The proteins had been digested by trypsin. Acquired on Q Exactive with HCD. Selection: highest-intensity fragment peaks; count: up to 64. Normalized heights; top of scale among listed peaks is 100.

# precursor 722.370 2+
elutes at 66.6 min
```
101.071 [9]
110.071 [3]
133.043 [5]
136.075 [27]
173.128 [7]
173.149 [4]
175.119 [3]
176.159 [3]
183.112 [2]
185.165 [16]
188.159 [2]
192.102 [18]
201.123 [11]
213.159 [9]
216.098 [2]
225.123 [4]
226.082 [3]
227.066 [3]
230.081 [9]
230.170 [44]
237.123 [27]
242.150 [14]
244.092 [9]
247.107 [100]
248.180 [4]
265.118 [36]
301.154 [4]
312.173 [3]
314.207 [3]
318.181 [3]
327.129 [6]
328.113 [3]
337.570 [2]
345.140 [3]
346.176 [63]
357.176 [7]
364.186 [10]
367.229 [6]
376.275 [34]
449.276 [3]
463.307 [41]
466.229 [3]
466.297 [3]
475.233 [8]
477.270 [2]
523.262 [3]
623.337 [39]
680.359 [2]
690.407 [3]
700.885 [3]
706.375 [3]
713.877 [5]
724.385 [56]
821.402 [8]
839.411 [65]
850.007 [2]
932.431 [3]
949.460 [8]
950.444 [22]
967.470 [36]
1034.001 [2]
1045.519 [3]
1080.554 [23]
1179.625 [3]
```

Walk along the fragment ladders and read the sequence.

The precursor m/z of 722.370 at charge 2+ translates to a neutral mass of 1442.725 Da.

y fragments, read from the C-terminus, starting with one water and one proton (19.018):
y1 376.275: +357.257 = K(+229.16)
y2 463.307: +87.032 = S
y3 623.337: +160.030 = C(+57.02)
y4 724.385: +101.048 = T
y5 839.411: +115.026 = D
y6 967.470: +128.059 = Q
y7 1080.554: +113.084 = L/I
y8 1179.625: +99.071 = V
Beyond the last y ion, up to the whole peptide (MH+): 264.11 = a mass that would fit T + Y

The b ions, taken from the N-terminus, build up from a proton (1.007):
b2 265.118: +264.111 = a mass that would fit T + Y
b3 364.186: +99.068 = V
b4 477.270: +113.084 = L/I
b ion 821.402: +344.132 = an unread stretch
From: last b ion; to: whole peptide (MH+ - H2O); difference: 604.32 = an unread stretch

That gives (264.111 Da)VLQDTC[Carbamidomethyl]SK[TMT6plex]; these steps do not settle the rest. Mass does not tell L from I, so L stands for either.

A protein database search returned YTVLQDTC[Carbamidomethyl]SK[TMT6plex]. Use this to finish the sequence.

The gap of 264.111 is YT, calculated 264.111.
Peptide mass: 1442.728 Da (calculated).

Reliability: 99%
Peak labels: 101.07 [imm Q], 133.04 [imm C(cam)], 136.08 [imm Y], 173.13 [int(TV-28)], 183.11 [int(TV-18)], 185.17 [int(VL-28)], 201.12 [int(TV)], 213.16 [int(VL)], 216.10 [int(QD-28)], 230.17 [whole tag], 237.12 [a2], 242.15 [int(LQ)], 244.09 [int(QD)], 247.11 [b2-18], 265.12 [b2], 314.21 [int(TVL)], 327.13 [int(QDT-18)], 345.14 [int(QDT)], 346.18 [b3-18], 357.18 [int(LQD)], 364.19 [b3], 376.28 [y1], 449.28 [a4], 463.31 [y2], 475.23 [y6-18^2], 477.27 [b4], 623.34 [y3], 706.38 [y4-18], 724.39 [y4], 821.40 [b7], 839.41 [y5], 949.46 [y6-18], 950.44 [y6-17], 967.47 [y6], 1080.55 [y7], 1179.63 [y8]